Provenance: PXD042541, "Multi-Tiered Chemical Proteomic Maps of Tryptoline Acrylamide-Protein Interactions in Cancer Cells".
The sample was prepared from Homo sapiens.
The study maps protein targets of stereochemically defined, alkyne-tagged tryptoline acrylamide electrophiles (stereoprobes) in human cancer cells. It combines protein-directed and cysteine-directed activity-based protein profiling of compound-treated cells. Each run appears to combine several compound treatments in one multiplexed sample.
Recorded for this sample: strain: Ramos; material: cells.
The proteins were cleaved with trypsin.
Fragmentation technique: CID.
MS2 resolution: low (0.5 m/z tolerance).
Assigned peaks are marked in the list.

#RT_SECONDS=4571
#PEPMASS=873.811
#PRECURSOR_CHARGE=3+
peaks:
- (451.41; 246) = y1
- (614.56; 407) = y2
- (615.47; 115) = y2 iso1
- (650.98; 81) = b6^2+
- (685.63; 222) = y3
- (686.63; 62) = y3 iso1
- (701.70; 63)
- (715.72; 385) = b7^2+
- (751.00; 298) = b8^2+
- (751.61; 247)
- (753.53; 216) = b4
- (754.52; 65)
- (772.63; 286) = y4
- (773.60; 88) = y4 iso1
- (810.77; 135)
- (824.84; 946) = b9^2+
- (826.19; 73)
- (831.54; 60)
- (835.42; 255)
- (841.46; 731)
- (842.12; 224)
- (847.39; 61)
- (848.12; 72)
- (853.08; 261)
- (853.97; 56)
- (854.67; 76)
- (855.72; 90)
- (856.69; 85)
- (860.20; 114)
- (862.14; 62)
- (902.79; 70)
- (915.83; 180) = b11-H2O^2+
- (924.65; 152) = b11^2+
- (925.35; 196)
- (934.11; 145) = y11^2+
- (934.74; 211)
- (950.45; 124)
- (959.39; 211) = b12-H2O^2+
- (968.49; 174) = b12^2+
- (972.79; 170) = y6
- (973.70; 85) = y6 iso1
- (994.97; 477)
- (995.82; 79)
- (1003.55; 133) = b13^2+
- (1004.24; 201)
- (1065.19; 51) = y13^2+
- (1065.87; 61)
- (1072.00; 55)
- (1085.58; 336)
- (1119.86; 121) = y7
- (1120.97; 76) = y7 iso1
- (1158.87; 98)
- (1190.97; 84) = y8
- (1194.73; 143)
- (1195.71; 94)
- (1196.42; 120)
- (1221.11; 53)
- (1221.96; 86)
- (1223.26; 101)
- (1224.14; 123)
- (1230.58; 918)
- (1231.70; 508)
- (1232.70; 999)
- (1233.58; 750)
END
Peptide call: (tmtpro)-GEFDDK(tmtpro)EAFVTSAYK(tmtpro)
Confidence in the match: 0.99
PTMs: a TMTpro tag on the N-terminus, a TMTpro tag on K6 and a TMTpro tag on K15
Chemical formula: C101[13C]21H186N20[15N]6O36
Monoisotopic mass: 2618.4050 Da
Bonds covered: 10 of 14
Observed mass: 2618.411 Da